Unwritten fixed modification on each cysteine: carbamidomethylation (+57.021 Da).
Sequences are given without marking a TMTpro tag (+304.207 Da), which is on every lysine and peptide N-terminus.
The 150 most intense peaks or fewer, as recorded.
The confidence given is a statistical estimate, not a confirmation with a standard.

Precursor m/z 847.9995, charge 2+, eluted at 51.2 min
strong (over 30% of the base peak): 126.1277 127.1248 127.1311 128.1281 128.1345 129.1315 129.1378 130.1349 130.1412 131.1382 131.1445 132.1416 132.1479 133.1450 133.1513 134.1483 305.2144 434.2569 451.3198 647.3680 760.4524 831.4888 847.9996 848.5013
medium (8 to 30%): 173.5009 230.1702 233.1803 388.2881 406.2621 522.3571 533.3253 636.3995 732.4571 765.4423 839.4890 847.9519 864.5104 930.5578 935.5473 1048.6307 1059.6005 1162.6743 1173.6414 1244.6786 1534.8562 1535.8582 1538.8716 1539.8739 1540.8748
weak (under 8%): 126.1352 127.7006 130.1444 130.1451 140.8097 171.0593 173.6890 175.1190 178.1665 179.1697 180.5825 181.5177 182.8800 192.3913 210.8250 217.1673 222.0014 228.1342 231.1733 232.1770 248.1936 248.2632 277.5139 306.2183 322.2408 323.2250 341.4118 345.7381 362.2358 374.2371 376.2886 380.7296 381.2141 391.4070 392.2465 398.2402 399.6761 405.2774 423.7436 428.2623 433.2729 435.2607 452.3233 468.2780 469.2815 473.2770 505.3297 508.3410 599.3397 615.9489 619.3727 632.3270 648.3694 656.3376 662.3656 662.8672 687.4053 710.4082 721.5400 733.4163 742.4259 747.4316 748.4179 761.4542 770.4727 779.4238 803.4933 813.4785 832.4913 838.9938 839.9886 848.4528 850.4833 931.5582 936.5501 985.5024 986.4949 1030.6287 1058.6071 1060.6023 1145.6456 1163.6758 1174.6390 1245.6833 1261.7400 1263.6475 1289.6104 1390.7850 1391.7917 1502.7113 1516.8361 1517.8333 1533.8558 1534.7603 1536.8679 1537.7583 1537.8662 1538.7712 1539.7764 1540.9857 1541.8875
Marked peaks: 451.3198 = y1 +K, 522.3571 = y2 +A, 636.3995 = y3 +N, 765.4423 = y4 +E, 864.5104 = y5 +V, 935.5473 = y6 +A, 468.2780 = y6++, 1048.6307 = y7 +L, 1162.6743 = y8 +N, 1261.7400 = y9 +V, 434.2569 = b1 +E, 533.3253 = b2 +V, 647.3680 = b3 +N, 760.4524 = b4 +L, 831.4888 = b5 +A, 930.5578 = b6 +V, 1059.6005 = b7 +E, 1173.6414 = b8 +N, 1244.6786 = b9 +A, 747.4316 = y4-H2O, 748.4179 = y4-NH3, 1030.6287 = y7-H2O, 1145.6456 = y8-NH3, 813.4785 = b5-H2O, 406.2621 = a1, 505.3297 = a2, 619.3727 = a3, 732.4571 = a4, 803.4933 = a5, 838.9938 = prec-H2O++, 839.4890 = prec-NH3++, 847.9996 = prec++, 228.1342 = int(NL), 398.2402 = int(VNLA), 305.2144 = tag ion, 126.1277 = reporter, 126.1352 = reporter, 127.1248 = reporter, 127.1311 = reporter, 128.1281 = reporter, 128.1345 = reporter, 129.1315 = reporter, 129.1378 = reporter, 130.1349 = reporter, 130.1412 = reporter, 130.1444 = reporter, 130.1451 = reporter, 131.1382 = reporter, 131.1445 = reporter, 132.1416 = reporter, 132.1479 = reporter, 133.1450 = reporter, 133.1513 = reporter, 134.1483 = reporter, 306.2183 = tag ion M+1, 435.2607 = b1 M+1, 452.3233 = y1 M+1, 648.3694 = b3 M+1, 761.4542 = b4 M+1, 832.4913 = b5 M+1, 839.9886 = prec-NH3++ M+1, 848.5013 = prec++ M+1, 931.5582 = b6 M+1, 936.5501 = y6 M+1, 1060.6023 = b7 M+1, 1163.6758 = y8 M+1, 1174.6390 = b8 M+1, 1245.6833 = b9 M+1
Best hit: EVNLAVENAK (prob. 99%)
Modified residues: only the fixed ones
Calculated mass: 1693.9860 Da
Bonds covered: 9 of 9
Species: Rattus norvegicus
Order not fixed by the main ion series: none

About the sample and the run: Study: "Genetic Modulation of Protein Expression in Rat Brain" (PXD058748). In terms of species, the sample is from Rattus norvegicus. Sample details: material: whole brain. The protease used was trypsin. Data were collected with HCD fragmentation on Orbitrap Fusion.